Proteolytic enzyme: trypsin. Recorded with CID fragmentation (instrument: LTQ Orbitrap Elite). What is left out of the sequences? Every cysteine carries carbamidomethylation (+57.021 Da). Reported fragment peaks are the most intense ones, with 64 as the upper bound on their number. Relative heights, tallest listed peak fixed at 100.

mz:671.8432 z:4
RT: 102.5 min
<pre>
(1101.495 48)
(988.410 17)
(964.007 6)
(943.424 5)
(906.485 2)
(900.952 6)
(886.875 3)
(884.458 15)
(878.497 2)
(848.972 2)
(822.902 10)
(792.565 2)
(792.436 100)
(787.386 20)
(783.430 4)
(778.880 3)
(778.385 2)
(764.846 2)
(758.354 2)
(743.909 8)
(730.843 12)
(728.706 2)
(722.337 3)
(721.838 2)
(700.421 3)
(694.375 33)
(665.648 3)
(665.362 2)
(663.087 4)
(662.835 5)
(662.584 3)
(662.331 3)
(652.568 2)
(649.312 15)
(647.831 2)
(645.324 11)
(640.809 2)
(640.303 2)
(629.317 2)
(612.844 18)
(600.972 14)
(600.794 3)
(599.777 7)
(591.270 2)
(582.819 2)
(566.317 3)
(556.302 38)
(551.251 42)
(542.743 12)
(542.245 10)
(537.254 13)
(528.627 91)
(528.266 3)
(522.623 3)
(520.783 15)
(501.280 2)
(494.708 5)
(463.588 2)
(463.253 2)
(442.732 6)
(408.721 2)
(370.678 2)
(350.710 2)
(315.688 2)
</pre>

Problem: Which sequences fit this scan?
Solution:
* RAWNTEDDLPVYLARPGSAAQTPR [99%]

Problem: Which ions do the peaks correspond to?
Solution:
y4	501.280
y9	884.458
y9++	442.732
y10++	520.783
y11++	556.302
y12++	612.844
y13++	694.375
y13+++	463.253
y14++	743.909
y15++	792.436
y15+++	528.627
y16++	848.972
y16+++	566.317
y17++	906.485
y18++	964.007
b4	528.266
b5	629.317
b6	758.354
b8	988.410
b8++	494.708
b9	1101.495
b9++	551.251
b10++	599.777
b11++	649.312
b12++	730.843
b13++	787.386
b14++	822.902
b15++	900.952
b15+++	600.972
y15-H2O++	783.430
b6-H2O++	370.678
b9-H2O++	542.245
b9-NH3++	542.743
b10-NH3++	591.270
b11-H2O++	640.303
b12-H2O++	721.838
b12-NH3++	722.337
b13-H2O++	778.385
b13-NH3++	778.880
y13+++ isotope	463.588
b11-H2O++ isotope	640.809

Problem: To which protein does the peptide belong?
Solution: Dihydropyrimidinase-related protein 1 (Crmp1, Q6P1J1), residues 6 to 29.

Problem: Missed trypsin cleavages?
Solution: 1 in total, after R1.